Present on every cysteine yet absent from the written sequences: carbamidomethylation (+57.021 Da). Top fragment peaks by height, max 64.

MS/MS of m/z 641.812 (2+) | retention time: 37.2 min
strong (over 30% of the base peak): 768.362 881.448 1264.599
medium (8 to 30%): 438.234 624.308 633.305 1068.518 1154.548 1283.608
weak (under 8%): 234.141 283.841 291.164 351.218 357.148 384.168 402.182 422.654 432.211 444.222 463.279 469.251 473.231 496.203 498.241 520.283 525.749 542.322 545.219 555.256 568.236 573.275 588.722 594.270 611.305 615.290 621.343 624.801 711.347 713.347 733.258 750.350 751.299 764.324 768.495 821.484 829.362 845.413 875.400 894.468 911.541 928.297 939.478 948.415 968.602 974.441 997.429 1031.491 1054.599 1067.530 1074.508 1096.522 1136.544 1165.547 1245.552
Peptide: QSWLGSWFGSK - 99%
Calculated monoisotopic mass: 1281.6142 Da
Intensity explained: 46%
Organism: Periconia digitata
Neutral mass: 1281.609 Da
Peak annotations: y2 at 234.141, y3 at 291.164, b3-H2O at 384.168, b3 at 402.182, y4 at 438.234, internal-SWLG at 444.222, b4-NH3 at 498.241, y9-NH3++ at 525.749, b5-NH3 at 555.256, y5 at 624.308, parent-NH3++ at 633.305, y6 at 711.347, y7-H2O at 750.350, y7 at 768.362, y8 at 881.448, b8-H2O at 974.441, b9-H2O at 1031.491, y9 at 1067.530, y10-H2O at 1136.544, y10 at 1154.548

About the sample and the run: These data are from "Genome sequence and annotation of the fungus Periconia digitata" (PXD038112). Origin (species): Periconia digitata. The sample: strain: Y3 (CNCM I-4278); material: mycelium. Proteins were proteolysed with trypsin. MS instrument: timsTOF Pro.